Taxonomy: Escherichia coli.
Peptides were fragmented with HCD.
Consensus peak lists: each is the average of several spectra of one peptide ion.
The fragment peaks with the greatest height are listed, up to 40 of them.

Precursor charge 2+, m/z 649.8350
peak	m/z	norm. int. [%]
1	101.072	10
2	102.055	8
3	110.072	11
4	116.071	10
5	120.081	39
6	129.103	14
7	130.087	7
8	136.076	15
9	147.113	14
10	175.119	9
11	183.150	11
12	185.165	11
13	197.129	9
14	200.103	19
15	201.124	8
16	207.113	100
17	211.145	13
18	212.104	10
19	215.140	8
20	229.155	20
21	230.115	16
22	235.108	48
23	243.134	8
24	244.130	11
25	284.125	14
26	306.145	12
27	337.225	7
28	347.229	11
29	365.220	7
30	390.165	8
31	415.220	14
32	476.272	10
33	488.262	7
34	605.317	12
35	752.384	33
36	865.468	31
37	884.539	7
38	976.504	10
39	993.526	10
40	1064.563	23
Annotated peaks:
147.113	y1
347.229	y3
476.272	y4
605.317	y5
752.384	y6
865.468	y7
993.526	y8
1064.563	y9
235.108	b2
306.145	b3
129.103	y1-H2O
130.087	y1-NH3
976.504	y8-NH3
488.262	y8-H2O^2
207.113	a2
200.103	int AQ
201.124	int SL
101.072	imm(Q)
102.055	imm(E)
120.081	imm(F)
Hits: {"SFAQLFEESLK": 0.99}
PTMs: none; Chemical formula: C60H91N13O19; Backbone bonds with an ion: 8 of 10; From protein: Small ribosomal subunit protein bS1 (rpsA, P0AG67); Position in protein: 4-14; Species: Escherichia coli; Order not shown by the fragments: S1-F2, S9-L10